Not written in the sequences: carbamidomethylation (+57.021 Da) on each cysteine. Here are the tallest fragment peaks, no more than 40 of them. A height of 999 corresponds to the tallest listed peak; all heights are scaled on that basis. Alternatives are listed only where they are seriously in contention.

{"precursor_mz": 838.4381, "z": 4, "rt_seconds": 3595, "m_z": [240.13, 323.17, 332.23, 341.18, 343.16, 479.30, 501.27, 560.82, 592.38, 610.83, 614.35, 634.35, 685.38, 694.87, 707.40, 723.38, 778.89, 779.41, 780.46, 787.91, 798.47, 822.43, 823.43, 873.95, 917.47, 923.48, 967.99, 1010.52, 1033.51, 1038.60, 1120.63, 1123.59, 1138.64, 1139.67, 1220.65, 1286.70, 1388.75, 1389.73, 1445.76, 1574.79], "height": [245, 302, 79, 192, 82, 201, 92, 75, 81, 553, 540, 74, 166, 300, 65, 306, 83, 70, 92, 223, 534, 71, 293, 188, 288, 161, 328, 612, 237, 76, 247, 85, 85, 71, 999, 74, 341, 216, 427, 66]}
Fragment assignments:
240.13 → int. PAA
323.17 → int. GPAP
332.23 → y3
341.18 → int. PAAT
479.30 → y4
560.82 → b12-H2O(2+)
592.38 → y5
610.83 → y11(2+)
634.35 → b13-H2O(2+)
685.38 → b7
694.87 → y13(2+)
707.40 → y6
723.38 → y14(2+)
778.89 → y15-H2O(2+)
780.46 → b8-H2O
787.91 → y15(2+)
798.47 → b8
822.43 → y7
823.43 → y16(2+)
873.95 → y17(2+)
917.47 → y18(2+)
923.48 → y8
967.99 → y19(2+)
1010.52 → y9
1033.51 → y20(2+)
1120.63 → b12-H2O
1123.59 → y10
1138.64 → b12
1220.65 → y11
1388.75 → y13
1445.76 → y14
1574.79 → y15
Proposed peptide: AIKVGDTLPAATFMTSTAEGPAPISTDDIFKGK (99%)
Modified residues: none
Precursor mass error: +3.5 ppm
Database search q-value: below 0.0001
Protein: Glutathione-dependent peroxiredoxin (CCNA_03505, A0A0H3CD91)
Order not fixed by the main ion series: A1-T7, P9-T12, P21-A22, K31-K33

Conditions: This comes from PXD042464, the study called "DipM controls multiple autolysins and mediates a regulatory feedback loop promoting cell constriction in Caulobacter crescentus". In terms of species, the sample is from Caulobacter vibrioides. Sample details: strain: NA1000 derivative; material: cells; extract: anti-FLAG co-immunoprecipitation after formaldehyde crosslinking. For digestion, trypsin was used. Data were collected with HCD fragmentation on Q Exactive Plus.